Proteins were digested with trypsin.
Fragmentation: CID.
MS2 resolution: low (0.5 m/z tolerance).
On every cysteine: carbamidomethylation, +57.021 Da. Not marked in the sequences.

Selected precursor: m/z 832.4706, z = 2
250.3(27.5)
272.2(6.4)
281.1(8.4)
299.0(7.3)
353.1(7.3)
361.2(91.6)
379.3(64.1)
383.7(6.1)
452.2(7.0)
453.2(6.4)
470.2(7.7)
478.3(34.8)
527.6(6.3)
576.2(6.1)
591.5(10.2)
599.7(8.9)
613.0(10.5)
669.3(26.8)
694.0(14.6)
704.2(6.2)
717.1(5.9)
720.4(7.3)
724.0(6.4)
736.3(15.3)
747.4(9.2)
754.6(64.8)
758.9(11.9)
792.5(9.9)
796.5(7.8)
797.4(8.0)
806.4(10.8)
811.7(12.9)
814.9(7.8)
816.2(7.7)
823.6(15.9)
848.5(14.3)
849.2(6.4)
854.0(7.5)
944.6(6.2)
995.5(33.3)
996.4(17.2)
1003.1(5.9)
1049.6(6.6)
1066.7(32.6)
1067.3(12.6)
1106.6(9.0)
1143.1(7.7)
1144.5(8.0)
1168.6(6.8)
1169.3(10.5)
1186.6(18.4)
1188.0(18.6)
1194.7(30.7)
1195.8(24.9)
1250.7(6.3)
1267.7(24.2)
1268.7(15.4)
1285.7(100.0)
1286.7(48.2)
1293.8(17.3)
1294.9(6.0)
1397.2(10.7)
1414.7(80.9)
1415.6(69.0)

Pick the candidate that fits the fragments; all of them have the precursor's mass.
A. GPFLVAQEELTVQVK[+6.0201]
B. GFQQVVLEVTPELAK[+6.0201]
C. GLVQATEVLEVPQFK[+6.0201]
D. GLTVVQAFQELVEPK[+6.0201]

D, i.e. GLTVVQAFQELVEPK[+6.0201]. The number of matched b and y ions is 1 for A, 0 for B, 2 for C and 19 for D.

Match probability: 99%
Peak identities: 250.3 y2, 379.3 y3, 478.3 y4, 591.5 y5, 720.4 y6, 848.5 y7, 995.5 y8, 1066.7 y9, 1194.7 y10, 1293.8 y11, 747.4 y13^2, 272.2 b3, 470.2 b5, 669.3 b7, 944.6 b9, 1186.6 b11, 1285.7 b12, 1414.7 b13, 361.2 y3-H2O, 1049.6 y9-NH3, 353.1 b4-H2O, 452.2 b5-H2O, 1168.6 b11-H2O, 1267.7 b12-H2O, 823.6 p-H2O^2, 996.4 y8 M+1, 1195.8 y10 M+1, 1286.7 b12 M+1, 1294.9 y11 M+1, 1415.6 b13 M+1